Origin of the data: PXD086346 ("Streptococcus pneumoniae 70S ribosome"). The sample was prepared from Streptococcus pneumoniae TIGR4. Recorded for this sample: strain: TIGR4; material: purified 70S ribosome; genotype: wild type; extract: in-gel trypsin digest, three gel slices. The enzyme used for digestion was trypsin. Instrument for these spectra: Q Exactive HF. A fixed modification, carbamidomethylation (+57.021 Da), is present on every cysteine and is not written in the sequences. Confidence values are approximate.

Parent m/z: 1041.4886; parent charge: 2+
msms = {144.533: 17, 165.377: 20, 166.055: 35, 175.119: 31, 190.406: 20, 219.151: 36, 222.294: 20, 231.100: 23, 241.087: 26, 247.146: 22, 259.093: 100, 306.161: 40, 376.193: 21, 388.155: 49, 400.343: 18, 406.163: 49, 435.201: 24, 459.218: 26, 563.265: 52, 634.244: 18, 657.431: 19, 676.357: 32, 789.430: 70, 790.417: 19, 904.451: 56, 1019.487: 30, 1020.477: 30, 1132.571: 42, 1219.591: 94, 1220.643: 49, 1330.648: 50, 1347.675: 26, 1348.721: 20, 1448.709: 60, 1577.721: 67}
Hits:
- EEFVETQSLDDLIQEMR: very high
Modified residues: none | Formula: C88H140N22O34S | Matched intensity: 73% | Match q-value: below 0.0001 | Taxon: Streptococcus pneumoniae | Precursor neutral mass: 2080.963 Da
Assigned peaks:
y1	175.119
y2	306.161
y3	435.201
y4	563.265
y5	676.357
y6	789.430
y7	904.451
y8	1019.487
y9	1132.571
y10	1219.591
y11	1347.675
y12	1448.709
y13	1577.721
b2	259.093
b3	406.163
y11-NH3	1330.648
b3-H2O	388.155
a2	231.100
internal-FV-CO	219.151
internal-FV	247.146